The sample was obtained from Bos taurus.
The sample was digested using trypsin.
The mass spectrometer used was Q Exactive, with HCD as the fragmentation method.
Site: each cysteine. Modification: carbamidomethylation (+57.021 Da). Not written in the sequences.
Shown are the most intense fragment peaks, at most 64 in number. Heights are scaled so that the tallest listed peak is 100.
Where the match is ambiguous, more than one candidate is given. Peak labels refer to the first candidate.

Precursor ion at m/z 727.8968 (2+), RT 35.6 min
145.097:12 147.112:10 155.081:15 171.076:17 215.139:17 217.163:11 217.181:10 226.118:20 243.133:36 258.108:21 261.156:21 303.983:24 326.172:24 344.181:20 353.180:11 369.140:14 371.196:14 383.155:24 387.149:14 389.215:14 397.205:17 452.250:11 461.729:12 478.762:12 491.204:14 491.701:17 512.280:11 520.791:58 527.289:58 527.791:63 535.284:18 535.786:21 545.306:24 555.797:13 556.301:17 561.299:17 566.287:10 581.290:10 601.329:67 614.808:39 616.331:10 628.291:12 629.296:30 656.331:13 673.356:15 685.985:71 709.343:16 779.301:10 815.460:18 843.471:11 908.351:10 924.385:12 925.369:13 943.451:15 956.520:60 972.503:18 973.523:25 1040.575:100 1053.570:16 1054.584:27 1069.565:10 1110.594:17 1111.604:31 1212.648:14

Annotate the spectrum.
1040.575 y9
601.329 y5
520.791 y9 2+
243.133 b2
1111.604 y10
326.172 b3-H2O
344.181 b3
815.460 y7
215.139 a2
556.301 y10 2+
397.205 b4-H2O
1212.648 y11
512.280 b5
147.112 y1

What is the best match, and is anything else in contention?
LETAPQTLPQQTK
ID confidence: 99%

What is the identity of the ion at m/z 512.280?
m/z: 512.280 | Ion: b5 | Description: the first 5 residues (LETAP), charge 1+